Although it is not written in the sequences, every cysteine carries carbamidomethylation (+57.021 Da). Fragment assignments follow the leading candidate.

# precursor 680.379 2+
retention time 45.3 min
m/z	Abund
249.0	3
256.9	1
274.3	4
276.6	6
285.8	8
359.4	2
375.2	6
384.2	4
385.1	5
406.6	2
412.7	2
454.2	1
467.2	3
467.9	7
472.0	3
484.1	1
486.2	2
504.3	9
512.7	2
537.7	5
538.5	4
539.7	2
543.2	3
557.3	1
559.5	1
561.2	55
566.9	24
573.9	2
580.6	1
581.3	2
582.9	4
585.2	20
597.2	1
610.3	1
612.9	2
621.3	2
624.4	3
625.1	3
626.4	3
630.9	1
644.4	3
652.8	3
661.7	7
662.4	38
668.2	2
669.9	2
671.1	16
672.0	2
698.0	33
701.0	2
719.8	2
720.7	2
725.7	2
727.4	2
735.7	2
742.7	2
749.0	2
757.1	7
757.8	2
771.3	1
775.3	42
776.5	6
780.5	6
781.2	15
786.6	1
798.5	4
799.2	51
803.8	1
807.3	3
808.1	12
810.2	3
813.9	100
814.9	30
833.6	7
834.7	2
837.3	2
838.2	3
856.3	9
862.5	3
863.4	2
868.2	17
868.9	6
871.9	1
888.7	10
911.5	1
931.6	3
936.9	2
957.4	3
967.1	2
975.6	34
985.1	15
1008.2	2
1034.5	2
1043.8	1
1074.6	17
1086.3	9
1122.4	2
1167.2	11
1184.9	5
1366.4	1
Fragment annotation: 375.2: y3, 385.1: b4, 472.0: b5, 504.3: y4, 537.7: y10(2+), 543.2: y5-H2O, 561.2: y5, 585.2: b6, 662.4: y6, 671.1: precursor-H2O(2+), 698.0: b7, 775.3: y7, 776.5: y7 isotope, 781.2: b8-H2O, 799.2: b8, 838.2: b9-H2O, 856.3: b9, 975.6: y9, 1074.6: y10, 1086.3: b11
Proposed peptide: DGIVSLITGETVR
Reliability: confident
Elemental formula: C58H102N16O21 | Calculated monoisotopic mass: 1358.7405 Da | Bond coverage: 9 of 12 | Protein match: Pyruvate kinase (C8U37_10753, A0A2T5ILI6) | Residues: 79-91

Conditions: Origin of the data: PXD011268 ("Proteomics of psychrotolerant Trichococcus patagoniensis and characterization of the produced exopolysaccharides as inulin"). Source organism: Trichococcus patagoniensis. Experimental condition: strain: DSM 18806T; material: cells; treatment: growth at 30 °C; extract: French press lysate, in-gel tryptic digest; fraction: gel slice a. The proteins underwent trypsin digestion. Instrument: LTQ Orbitrap (fragmentation by CID). MS2 resolution: low (0.5 m/z tolerance).